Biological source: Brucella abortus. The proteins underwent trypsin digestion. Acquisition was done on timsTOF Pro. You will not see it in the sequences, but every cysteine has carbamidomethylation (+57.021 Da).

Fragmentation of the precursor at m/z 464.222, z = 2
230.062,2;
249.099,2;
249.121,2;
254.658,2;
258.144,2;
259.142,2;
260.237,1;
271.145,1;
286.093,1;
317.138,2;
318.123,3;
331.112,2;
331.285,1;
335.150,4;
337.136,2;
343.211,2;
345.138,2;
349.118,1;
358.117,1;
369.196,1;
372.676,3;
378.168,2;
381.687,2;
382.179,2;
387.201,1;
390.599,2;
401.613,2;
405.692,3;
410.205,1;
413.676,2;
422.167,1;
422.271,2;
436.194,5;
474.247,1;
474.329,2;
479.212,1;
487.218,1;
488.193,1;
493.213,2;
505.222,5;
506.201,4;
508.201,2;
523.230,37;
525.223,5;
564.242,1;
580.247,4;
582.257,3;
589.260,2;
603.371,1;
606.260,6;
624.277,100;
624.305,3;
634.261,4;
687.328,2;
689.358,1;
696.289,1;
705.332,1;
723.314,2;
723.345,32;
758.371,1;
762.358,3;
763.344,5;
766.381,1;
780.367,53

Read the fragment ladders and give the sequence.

The neutral mass calculated from the precursor m/z 464.222 and charge 2+ is 926.429 Da.

y series, C-terminal end first, starting from the mass of water plus a proton (19.018):
y2 335.150: +316.132 = perhaps C(+57.02) + R (order unknown)
y3 436.194: +101.044 = T
y4 523.230: +87.036 = S
y5 624.277: +101.047 = T
y6 723.345: +99.068 = V
y7 780.367: +57.022 = G
Intact peptide (MH+) less the final y ion: 147.07 = F

What the steps support is FGVTST(316.132 Da); they leave the rest open.

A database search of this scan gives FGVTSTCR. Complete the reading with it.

- C(+57.02)R: calculated 316.132, observed 316.132
Peptide mass: 926.428 Da (calculated).

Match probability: 99%
Annotated peaks: y2 +CR at 335.150 | y3 +T at 436.194 | y4 +S at 523.230 | y5 +T at 624.277 | y6 +V at 723.345 | y7 +G at 780.367 | y2-H2O at 317.138 | y2-NH3 at 318.123 | y4-H2O at 505.222 | y4-NH3 at 506.201 | y6-H2O at 705.332 | y7-H2O at 762.358 | y7-NH3 at 763.344 | b4-H2O at 387.201 | int(GVT) at 258.144 | int(STC) at 349.118